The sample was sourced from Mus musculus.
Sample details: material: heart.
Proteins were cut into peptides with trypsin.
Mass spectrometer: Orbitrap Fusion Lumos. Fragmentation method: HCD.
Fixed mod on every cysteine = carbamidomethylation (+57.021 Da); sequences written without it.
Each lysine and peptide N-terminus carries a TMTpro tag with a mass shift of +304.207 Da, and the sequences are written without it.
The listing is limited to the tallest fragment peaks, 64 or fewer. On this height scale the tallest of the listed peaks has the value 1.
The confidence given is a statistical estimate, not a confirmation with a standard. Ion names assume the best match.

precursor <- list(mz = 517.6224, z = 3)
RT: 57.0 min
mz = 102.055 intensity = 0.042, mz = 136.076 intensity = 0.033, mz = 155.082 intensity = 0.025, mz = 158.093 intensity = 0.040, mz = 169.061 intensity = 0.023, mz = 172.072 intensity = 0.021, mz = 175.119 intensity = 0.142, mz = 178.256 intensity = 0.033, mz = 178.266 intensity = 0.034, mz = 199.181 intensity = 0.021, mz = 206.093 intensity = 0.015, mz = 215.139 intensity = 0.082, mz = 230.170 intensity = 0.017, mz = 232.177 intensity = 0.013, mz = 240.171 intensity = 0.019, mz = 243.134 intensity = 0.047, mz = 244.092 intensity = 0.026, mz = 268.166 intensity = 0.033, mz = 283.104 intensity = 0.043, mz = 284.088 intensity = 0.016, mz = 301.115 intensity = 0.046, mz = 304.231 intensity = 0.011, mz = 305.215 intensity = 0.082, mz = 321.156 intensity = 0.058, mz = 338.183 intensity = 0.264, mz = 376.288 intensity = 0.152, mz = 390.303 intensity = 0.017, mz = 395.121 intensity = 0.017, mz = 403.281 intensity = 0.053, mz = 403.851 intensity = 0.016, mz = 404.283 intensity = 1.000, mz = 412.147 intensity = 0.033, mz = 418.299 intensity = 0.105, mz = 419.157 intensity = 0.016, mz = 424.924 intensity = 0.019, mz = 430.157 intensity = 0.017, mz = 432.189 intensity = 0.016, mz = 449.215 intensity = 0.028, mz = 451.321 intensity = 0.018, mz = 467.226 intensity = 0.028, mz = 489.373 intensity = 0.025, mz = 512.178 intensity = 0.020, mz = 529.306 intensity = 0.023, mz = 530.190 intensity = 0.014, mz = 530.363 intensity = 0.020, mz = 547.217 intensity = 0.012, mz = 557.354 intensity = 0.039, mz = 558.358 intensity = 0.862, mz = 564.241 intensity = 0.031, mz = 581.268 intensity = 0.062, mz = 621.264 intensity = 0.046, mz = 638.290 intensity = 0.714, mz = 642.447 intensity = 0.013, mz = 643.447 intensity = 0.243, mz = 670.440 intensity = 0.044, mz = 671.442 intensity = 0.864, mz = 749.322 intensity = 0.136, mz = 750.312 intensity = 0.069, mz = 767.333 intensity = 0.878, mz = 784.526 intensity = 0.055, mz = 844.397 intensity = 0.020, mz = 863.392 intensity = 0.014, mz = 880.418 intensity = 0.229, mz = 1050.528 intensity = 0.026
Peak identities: 102.055 (immonium E), 136.076 (immonium Y), 155.082 (int PG), 158.093 (y1-NH3), 172.072 (int GN), 175.119 (y1), 215.139 (int IE-CO), 243.134 (int IE), 244.092 (int NE), 268.166 (int PGL), 283.104 (int EGN-H2O), 301.115 (int EGN), 305.215 (whole tag), 321.156 (y2-NH3), 338.183 (y2), 376.288 (a1), 404.283 (b1), 430.157 (int EGNE), 449.215 (y3-H2O), 467.226 (y3), 530.363 (a3), 558.358 (b3), 564.241 (y4-NH3), 581.268 (y4), 621.264 (y5-NH3), 638.290 (y5), 643.447 (a4), 671.442 (b4), 749.322 (y6-H2O), 750.312 (y6-NH3), 767.333 (y6), 784.526 (b5), 863.392 (y7-NH3), 880.418 (y7), 1050.528 (y9)
Best candidate: VPGLIEGNEYR (99%)
Mods: only the fixed ones; Chemical formula: C63[13C]7H112N16[15N]2O21; Calculated mass: 1549.8425 Da; Error: +1.9 ppm; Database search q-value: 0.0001; Taxon: Mus musculus; Measured neutral mass: 1549.845 Da; Order not fixed by the main ion series: none